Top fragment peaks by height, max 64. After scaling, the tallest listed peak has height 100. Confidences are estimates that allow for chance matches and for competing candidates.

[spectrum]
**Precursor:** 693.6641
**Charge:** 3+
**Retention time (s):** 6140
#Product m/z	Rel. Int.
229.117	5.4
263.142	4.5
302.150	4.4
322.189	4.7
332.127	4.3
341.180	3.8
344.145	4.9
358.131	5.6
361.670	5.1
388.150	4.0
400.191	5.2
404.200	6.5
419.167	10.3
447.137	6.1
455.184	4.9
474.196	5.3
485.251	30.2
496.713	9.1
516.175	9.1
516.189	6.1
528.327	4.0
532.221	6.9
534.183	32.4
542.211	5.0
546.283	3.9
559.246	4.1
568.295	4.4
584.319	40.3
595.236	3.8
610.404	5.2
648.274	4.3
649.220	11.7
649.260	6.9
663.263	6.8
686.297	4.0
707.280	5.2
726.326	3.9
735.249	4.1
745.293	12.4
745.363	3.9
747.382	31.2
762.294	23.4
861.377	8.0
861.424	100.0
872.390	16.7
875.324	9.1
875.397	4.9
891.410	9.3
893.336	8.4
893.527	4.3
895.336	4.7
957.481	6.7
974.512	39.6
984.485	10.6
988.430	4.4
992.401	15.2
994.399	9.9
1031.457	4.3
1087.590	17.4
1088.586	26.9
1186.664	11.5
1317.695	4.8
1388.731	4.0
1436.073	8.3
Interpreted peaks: 322.189: y2 +FR; 485.251: y3 +Y; 584.319: y4 +V; 747.382: y5 +Y; 861.424: y6 +N; 974.512: y7 +I; 1087.590: y8 +L; 1186.664: y9 +V; 1317.695: y10 +M; 1388.731: y11 +A; 229.117: b2 +DL; 344.145: b3 +D; 762.294: b7; 893.336: b8 +M; 992.401: b9 +V; 957.481: y7-17; 542.211: b5-18; 875.324: b8-18; 302.150: int AMV; 332.127: int EMA
Top candidate: DLDSEMAMVLINYVYFR, probability 0.90
Formula: C94H143N21O28S2
Theoretical neutral mass: 2077.9853 Da
Backbone bonds with an ion: 12 of 16
Protein: Serpin family A member 4 (LOC116046957, A0A8C9YKM6)
Location: 189-205

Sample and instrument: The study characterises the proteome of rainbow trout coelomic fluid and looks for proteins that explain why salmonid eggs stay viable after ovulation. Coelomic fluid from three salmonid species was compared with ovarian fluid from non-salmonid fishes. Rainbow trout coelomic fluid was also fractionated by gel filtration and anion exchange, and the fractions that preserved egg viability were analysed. The proteins underwent trypsin digestion. Spectrometer: timsTOF Pro.